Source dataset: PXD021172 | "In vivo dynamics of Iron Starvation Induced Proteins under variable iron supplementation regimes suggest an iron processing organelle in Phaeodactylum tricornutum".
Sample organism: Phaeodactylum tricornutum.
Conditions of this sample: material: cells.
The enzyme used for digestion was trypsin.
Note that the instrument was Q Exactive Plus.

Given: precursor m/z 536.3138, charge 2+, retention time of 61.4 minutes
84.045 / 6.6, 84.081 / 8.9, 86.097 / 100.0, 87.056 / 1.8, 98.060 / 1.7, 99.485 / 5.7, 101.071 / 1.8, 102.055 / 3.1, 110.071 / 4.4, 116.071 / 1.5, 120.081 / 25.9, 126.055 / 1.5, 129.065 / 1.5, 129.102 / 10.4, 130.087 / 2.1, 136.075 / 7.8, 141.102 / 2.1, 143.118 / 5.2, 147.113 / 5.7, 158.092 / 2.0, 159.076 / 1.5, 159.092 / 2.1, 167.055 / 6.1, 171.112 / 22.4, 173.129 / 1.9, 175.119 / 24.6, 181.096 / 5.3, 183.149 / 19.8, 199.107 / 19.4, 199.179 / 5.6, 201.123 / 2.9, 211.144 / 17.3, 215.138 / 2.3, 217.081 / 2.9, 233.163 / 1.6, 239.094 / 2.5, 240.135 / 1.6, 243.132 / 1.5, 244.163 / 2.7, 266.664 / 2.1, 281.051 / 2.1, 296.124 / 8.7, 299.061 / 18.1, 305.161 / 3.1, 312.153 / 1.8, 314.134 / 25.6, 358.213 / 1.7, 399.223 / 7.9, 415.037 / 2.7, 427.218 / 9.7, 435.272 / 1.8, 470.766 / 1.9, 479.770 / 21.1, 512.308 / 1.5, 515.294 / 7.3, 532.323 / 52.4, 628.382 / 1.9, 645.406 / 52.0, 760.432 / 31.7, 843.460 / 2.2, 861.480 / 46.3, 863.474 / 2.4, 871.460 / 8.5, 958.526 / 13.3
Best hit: LPTDLPLFR [99%]
Monoisotopic mass: 1070.6124 Da | Precursor mass error: +0.6 ppm | Matched intensity: 79% | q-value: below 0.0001 | Protein match: Protein HID1 (PTTT1_LOCUS30260, A0A8J9SBW7) | Residues: 246-254 | Protein's organism: Phaeodactylum tricornutum | Residues the ladder does not order: L7-F8
Ion assignments:
immonium L/I	86.097
y4	532.323
y5	645.406
y7	861.480
y6	760.432
immonium F	120.081
internal-PTD	314.134
y1	175.119
internal-PT-CO	171.112
y8^2+	479.770
a2	183.149
internal-PT	199.107
b2	211.144
y8	958.526
b4	427.218
internal-PTD-H2O	296.124
a4	399.223
y4-NH3	515.294
internal-PT-H2O	181.096
y2-NH3	305.161
internal-TD	217.081
y4^2+	266.664
y1-NH3	158.092
y5-NH3	628.382
y8-H2O^2+	470.766
y3	435.272
internal-PLF	358.213